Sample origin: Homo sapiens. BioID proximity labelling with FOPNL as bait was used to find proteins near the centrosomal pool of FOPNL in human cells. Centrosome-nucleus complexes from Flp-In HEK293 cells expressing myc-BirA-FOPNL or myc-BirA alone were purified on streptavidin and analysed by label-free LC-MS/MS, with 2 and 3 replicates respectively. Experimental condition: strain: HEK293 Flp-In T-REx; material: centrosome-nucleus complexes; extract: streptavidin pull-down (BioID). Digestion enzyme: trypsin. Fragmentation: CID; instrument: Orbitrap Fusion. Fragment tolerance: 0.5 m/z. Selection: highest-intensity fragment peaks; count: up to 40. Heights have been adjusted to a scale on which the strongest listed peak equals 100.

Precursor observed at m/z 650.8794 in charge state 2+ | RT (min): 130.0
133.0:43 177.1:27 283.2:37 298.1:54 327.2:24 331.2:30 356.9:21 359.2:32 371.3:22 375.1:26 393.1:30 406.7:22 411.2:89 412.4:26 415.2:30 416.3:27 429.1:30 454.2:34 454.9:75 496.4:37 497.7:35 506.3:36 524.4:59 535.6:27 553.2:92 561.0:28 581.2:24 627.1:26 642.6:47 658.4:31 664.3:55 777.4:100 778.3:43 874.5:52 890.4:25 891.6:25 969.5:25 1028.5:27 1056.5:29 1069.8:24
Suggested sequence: ALLLLPVEQGFT
Confidence: 0.65
Measured neutral mass: 1299.744 Da
Ions assigned: 581.2 y5; 777.4 y7; 890.4 y8; 298.1 b3; 411.2 b4; 524.4 b5; 393.1 b4-H2O; 506.3 b5-H2O; 412.4 b4 isotope; 778.3 y7 isotope